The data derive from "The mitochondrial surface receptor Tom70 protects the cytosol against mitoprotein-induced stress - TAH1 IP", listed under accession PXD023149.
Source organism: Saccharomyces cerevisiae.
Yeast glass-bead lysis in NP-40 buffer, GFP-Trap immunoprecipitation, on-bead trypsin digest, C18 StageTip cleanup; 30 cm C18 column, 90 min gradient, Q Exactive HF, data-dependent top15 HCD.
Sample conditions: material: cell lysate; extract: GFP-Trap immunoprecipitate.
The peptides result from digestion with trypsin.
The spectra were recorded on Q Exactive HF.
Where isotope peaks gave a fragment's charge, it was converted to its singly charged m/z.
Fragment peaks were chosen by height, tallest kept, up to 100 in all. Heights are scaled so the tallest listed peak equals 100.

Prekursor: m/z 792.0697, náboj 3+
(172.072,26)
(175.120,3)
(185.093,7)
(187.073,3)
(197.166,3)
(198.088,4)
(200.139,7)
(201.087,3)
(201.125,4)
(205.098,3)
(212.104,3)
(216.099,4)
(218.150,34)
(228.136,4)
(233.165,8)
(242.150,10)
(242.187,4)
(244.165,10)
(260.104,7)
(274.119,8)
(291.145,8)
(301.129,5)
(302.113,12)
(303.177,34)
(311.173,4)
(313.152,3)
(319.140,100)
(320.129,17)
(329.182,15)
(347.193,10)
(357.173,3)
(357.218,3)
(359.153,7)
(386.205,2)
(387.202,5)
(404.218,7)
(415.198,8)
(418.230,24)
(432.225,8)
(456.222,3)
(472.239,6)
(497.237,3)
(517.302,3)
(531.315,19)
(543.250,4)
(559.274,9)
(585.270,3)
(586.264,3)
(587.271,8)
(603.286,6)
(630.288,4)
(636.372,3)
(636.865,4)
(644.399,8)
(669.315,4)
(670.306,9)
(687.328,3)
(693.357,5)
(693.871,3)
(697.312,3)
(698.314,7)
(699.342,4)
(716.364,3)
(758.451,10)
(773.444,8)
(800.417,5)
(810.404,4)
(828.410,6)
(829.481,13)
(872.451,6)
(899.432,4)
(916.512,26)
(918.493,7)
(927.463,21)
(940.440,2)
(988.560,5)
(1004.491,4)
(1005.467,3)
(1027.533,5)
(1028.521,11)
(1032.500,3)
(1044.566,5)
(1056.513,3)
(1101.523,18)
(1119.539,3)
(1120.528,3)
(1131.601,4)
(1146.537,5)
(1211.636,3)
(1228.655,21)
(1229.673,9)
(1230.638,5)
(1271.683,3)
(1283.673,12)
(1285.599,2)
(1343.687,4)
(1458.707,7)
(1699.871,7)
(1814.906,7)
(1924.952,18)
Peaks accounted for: 218.150 = y2 | 347.193 = y3 | 418.230 = y4 | 531.315 = y5 | 644.399 = y6 | 829.481 = y8 | 916.512 = y9 | 1044.566 = y10 | 1131.601 = y11 | 1228.655 = y12 | 1343.687 = y13 | 1814.906 = y17 | 172.072 = b2 | 319.140 = b3 | 432.225 = b4 | 1146.537 = b10 | 200.139 = y2-H2O | 201.125 = y2-NH3 | 329.182 = y3-H2O | 1027.533 = y10-NH3 | 1211.636 = y12-NH3 | 1924.952 = y18-H2O | 301.129 = b3-H2O | 302.113 = b3-NH3 | 415.198 = b4-NH3 | 630.288 = b6-NH3 | 291.145 = a3 | 185.093 = int. PS | 198.088 = int. QS-H2O | 201.087 = int. AE | 205.098 = int. GF | 216.099 = int. QS | 228.136 = int. NL | 242.150 = int. IQ | 313.152 = int. PSQ | 386.205 = int. SANL | 472.239 = int. SLK(+27.99)D
Best candidate: NGFIQSLK(+27.99)DDPSQSANLLAEAK (moderate); alternatively NGFIQS(+27.99)LKDDPSQSANLLAEAK (very low)
The doubt is over which residue is modified.